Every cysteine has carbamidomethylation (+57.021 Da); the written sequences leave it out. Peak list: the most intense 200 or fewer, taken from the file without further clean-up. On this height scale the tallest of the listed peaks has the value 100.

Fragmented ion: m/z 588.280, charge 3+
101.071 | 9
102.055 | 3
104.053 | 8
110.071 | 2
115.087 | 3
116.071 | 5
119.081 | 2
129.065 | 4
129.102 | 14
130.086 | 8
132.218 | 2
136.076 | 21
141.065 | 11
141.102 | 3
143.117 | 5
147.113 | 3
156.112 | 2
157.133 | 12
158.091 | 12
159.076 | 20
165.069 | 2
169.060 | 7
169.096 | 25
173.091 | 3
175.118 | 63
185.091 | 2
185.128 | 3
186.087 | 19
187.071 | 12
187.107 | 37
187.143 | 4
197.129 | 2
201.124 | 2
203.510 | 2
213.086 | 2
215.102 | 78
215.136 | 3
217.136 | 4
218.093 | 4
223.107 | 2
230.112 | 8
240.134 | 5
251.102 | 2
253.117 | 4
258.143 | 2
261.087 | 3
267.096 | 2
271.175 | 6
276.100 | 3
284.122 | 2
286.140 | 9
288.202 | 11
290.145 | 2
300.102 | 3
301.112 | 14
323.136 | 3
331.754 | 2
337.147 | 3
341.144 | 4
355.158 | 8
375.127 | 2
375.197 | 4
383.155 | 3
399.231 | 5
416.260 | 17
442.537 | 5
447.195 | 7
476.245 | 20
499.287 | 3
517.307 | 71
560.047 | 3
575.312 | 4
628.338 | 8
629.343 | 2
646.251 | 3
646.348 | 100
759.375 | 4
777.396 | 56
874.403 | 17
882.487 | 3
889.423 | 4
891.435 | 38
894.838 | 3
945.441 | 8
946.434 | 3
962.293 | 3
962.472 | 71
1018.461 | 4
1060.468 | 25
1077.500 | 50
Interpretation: ALTSM[Oxidation]QPEGADAVTAER, probability 99%
Molecular formula: C71H119N21O29S; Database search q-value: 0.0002; Source protein: Arginine--tRNA ligase (argS, A0AA87TEW0); Residues: 15-31; Observed mass: 1761.818 Da; Residues whose order the peaks leave open: A1-L2, T3-E8, G9-D11, A15-E16
Peak assignments: 101.07 -> Imm-Q | 102.06 -> Imm-E | 104.05 -> Imm-M | 157.13 -> a2 | 158.09 -> y1-NH3 | 175.12 -> y1 | 185.13 -> b2 | 230.11 -> y4-NH3 2+ | 284.12 -> int. PEG | 286.14 -> int. DAV | 337.15 -> int. QPE-H2O | 355.16 -> int. QPE | 375.20 -> y3 | 476.25 -> y4 | 575.31 -> y5 | 628.34 -> y6-H2O | 629.34 -> y6-H2O isotope | 646.35 -> y6 | 874.40 -> b8 | 889.42 -> y9

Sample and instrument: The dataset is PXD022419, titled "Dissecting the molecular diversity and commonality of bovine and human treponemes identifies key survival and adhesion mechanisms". The sample: material: cell pellet. Enzyme used for proteolysis: trypsin. The instrument in this experiment was Q Exactive.